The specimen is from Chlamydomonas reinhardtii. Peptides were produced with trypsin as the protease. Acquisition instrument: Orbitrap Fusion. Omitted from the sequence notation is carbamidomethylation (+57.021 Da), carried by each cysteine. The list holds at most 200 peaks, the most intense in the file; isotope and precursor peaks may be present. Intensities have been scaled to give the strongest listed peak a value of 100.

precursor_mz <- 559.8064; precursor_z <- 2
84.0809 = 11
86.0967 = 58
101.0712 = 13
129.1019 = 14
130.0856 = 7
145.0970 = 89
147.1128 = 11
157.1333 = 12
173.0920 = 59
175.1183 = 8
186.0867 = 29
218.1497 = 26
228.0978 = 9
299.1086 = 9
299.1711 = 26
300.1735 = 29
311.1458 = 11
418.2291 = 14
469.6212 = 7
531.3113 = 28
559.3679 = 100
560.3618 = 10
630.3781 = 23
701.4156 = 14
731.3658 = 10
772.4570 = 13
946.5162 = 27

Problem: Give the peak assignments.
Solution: 145.10 -> a2; 173.09 -> b2; 86.10 -> immonium L/I; 531.31 -> y5; 946.52 -> y10; 218.15 -> y2; 630.38 -> y6; 129.10 -> y1-H2O; 418.23 -> y4; 701.42 -> y7; 772.46 -> y8; 147.11 -> y1; 84.08 -> immonium K-NH3; 130.09 -> y1-NH3

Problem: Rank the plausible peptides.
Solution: TASSAAVLAEAK
Confidence: confident

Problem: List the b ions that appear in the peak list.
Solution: b2.